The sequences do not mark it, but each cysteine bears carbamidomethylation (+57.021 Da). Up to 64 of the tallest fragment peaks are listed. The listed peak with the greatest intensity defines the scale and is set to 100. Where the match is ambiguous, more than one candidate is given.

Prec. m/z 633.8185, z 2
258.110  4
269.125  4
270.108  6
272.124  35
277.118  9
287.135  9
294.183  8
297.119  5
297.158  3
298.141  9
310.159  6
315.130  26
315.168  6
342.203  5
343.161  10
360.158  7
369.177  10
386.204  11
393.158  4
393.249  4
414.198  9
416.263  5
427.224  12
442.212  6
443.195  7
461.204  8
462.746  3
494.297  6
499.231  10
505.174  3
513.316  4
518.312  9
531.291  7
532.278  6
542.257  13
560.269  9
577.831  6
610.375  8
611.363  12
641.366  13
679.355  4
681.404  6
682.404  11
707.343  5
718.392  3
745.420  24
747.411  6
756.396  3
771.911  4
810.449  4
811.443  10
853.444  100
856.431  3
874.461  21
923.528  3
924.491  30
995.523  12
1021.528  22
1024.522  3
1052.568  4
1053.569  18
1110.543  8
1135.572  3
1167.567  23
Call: VGDAAPDFTVFK (90%)
PTMs: none | Mass error: -5.3 ppm | Matched intensity: 53% | Cleavages seen: 10 of 11 | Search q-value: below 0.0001 | Observed mass: 1265.622 Da | Order not fixed by the main ion series: F11-K12
Fragment matches: y7+ at 853.444, b3+ at 272.124, y8+ at 924.491, int GDAA at 315.130, y11+ at 1167.567, y5+ at 641.366, y7++ at 427.224, y9+ at 995.523, a5+ at 386.204, b4+ at 343.161, b5+ at 414.198, int PDFTV at 560.269, y2+ at 294.183, int PDFT at 461.204, y10+ at 1110.543, int PDF at 360.158, y4+ at 494.297, a4+ at 315.168, int PDFTVF at 707.343, y3+ at 393.249, int DAA at 258.110, y6+ at 756.396, y8++ at 462.746
Likely interfering peptide: MNFELTDIQR (2+), giving b3+ at 393.158, y3+ at 416.263, y4+ at 531.291, y6+ at 745.420, y7+ at 874.461, y8+ at 1021.528, y9+ at 1135.572

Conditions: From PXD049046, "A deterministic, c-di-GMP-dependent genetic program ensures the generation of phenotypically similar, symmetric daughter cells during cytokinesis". The origin of the sample is Myxococcus xanthus. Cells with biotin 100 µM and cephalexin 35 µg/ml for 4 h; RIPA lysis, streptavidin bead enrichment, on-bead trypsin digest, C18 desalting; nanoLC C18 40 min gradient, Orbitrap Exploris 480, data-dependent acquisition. Conditions of this sample: material: cells; treatment: biotin 100 µM and cephalexin 35 µg/ml; time: 4 h; medium: 1% CTT liquid medium; extract: streptavidin enrichment of biotinylated proteins, on-bead tryptic digest. The peptides result from digestion with trypsin. Fragmentation by HCD; spectra measured on Orbitrap Exploris 480.